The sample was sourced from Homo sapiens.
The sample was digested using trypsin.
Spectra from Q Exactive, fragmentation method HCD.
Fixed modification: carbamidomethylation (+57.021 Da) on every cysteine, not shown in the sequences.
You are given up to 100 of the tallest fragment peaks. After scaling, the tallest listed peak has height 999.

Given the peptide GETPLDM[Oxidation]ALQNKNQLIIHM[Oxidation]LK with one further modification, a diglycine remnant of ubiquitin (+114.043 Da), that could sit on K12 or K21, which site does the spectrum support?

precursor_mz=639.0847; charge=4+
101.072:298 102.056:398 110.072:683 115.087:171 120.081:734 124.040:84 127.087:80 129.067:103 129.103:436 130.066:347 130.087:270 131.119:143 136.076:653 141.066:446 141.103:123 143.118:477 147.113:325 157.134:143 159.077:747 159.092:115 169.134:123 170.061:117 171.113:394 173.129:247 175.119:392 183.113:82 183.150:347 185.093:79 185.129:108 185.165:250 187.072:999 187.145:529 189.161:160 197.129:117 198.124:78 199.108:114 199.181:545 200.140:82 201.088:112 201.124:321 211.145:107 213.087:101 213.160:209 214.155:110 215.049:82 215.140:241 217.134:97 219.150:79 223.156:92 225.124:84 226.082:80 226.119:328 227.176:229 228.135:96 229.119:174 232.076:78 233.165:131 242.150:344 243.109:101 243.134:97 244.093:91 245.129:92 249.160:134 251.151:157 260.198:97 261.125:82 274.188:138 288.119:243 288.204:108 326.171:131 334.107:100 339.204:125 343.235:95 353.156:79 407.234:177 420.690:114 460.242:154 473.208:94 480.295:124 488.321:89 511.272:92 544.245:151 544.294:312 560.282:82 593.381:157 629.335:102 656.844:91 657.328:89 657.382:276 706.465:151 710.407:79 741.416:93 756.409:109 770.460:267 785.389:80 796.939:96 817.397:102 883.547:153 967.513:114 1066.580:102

Ion(s) y1 at 147.113, y4 at 544.294 and y5 at 657.382: match for K12, no match for K21. So it is K12: GETPLDM[Oxidation]ALQNK[GG]NQLIIHM[Oxidation]LK.

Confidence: 99%
Interpreted peaks: y1 147.113 | y2 260.198 | y3 407.234 | y4 544.294 | y5 657.382 | y6 770.460 | y7 883.547 | y11++ 741.416 | b2 187.072 | b3 288.119 | y1-H2O 129.103 | y1-NH3 130.087 | y3-CH4SO 343.235 | y4-CH4SO 480.295 | y5-CH4SO 593.381 | y6-CH4SO 706.465 | y12-NH3++ 796.939 | a2 159.077 | internal-PLD 326.171 | internal-DM[Oxidation]A 334.107 | internal-PLDM[Oxidation] 473.208 | internal-IIHM[Oxidation] 511.272 | internal-PLDM[Oxidation]A 544.245 | internal-PLDM[Oxidation]AL 657.328 | immonium Q 101.072 | immonium E 102.056 | immonium H 110.072